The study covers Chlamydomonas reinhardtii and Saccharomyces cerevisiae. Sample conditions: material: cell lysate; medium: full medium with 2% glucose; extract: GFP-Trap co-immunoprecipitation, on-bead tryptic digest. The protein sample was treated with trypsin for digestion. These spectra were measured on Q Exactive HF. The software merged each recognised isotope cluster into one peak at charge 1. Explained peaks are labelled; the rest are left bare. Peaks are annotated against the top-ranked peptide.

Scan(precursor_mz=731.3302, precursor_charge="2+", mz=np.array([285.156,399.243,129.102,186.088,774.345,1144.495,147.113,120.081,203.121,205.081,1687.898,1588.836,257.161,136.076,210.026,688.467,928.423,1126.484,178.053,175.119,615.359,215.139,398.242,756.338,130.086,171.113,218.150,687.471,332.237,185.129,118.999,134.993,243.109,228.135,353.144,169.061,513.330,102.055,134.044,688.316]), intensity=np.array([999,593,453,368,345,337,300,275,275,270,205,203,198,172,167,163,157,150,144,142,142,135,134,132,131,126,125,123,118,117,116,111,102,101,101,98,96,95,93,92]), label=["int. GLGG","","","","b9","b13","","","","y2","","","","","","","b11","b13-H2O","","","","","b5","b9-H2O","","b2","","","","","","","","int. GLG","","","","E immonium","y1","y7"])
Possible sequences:
1. LGLGGGGDM[Oxidation]PGSELAD 90%
Calculated monoisotopic mass: 1460.6453 Da
Precursor mass error: +0.4 ppm
Cleavages seen: 7 of 15
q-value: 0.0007
Stretches of unproven order: L1-G2, L3-G5, G6-M9, P10-G11, S12-E13